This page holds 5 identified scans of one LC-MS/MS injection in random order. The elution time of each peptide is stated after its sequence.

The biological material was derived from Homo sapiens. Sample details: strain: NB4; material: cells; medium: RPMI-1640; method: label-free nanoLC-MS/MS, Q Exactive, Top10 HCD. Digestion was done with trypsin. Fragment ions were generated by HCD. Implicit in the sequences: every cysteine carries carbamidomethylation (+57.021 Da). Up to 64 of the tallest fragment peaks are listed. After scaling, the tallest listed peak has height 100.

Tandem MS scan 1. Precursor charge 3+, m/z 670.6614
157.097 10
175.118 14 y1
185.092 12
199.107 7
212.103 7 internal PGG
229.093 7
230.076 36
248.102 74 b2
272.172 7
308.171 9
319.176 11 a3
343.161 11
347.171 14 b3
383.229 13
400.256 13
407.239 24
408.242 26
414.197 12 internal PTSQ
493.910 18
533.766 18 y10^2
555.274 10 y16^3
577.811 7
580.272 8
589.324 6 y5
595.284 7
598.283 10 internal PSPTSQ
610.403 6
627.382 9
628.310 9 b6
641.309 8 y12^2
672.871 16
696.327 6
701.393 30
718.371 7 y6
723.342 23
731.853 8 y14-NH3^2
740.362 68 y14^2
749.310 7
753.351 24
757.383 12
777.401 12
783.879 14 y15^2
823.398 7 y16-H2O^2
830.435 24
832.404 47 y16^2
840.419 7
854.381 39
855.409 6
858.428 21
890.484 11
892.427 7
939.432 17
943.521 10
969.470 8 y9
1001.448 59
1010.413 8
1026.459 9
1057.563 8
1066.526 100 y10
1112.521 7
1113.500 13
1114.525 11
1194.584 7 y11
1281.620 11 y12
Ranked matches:
1) [+43.0058]-GFVPSPTSQPGGHESLVDR (0.99)
Retention time: 68.0 min

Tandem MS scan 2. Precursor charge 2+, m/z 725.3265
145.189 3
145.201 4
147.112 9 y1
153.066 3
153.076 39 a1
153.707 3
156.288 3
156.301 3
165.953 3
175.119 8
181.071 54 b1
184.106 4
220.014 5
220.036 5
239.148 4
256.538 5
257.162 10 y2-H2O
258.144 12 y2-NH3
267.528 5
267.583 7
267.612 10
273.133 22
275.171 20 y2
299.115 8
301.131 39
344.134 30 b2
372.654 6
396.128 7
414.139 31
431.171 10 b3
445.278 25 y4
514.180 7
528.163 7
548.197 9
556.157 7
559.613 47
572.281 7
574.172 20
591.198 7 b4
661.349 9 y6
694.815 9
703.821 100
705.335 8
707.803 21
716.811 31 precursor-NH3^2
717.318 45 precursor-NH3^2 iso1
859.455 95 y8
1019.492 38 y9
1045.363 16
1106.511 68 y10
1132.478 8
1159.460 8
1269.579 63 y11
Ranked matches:
1) [+43.0058]-HYSCPTSEGIQK (0.99)
Retention time: 40.8 min

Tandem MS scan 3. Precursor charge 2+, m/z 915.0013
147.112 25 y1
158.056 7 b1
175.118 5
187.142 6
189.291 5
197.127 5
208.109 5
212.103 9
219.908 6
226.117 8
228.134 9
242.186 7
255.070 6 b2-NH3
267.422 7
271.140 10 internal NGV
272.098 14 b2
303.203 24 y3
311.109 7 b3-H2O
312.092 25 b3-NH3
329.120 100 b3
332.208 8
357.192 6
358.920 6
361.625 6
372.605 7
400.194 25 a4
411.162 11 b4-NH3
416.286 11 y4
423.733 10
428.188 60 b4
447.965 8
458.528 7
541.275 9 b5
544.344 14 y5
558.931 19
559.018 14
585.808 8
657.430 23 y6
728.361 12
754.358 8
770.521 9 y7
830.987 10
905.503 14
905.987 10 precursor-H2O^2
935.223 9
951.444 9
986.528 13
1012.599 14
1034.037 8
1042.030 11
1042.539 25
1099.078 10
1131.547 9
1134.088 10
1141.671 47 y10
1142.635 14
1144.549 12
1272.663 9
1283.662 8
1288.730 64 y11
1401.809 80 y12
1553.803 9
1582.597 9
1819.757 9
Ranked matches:
1) [+43.0058]-NNGVLFENQLLQIGVK (0.99)
Retention time: 110.1 min

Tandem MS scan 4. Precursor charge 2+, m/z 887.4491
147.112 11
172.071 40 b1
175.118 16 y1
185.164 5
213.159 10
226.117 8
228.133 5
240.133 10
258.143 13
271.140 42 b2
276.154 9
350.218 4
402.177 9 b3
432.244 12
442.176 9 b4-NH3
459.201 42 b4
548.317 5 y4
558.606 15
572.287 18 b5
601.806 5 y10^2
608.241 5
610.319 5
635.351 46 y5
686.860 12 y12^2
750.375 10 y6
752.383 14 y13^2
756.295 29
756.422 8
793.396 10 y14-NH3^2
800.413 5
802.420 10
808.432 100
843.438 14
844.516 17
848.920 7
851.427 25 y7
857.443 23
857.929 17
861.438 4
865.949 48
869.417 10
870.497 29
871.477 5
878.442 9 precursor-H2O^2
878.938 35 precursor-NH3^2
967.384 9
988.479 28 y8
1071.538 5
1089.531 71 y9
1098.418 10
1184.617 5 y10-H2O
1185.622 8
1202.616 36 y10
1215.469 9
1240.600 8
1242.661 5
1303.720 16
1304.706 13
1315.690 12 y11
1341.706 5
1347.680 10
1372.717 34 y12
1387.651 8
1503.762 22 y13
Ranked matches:
1) [+43.0058]-QVMGLITHTDSPYIR (0.99)
Retention time: 88.7 min

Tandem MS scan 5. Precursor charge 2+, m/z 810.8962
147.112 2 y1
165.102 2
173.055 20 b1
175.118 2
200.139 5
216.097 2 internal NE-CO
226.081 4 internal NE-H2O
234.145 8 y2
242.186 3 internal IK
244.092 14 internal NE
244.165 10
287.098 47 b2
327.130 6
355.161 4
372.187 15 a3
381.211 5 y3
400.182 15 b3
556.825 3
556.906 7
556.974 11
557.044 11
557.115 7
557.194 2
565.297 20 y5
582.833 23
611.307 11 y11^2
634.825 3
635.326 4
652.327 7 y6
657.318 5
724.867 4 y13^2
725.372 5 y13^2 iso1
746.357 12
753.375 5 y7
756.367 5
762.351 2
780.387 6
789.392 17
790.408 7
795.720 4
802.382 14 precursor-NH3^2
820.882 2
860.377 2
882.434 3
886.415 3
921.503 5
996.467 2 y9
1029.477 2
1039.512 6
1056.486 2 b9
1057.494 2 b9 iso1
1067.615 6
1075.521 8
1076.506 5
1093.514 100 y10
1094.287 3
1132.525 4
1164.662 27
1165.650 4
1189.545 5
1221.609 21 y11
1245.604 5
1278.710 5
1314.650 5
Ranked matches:
1) [+43.0058]-ENIKPNETSPSFSK (0.99)
Retention time: 48.6 min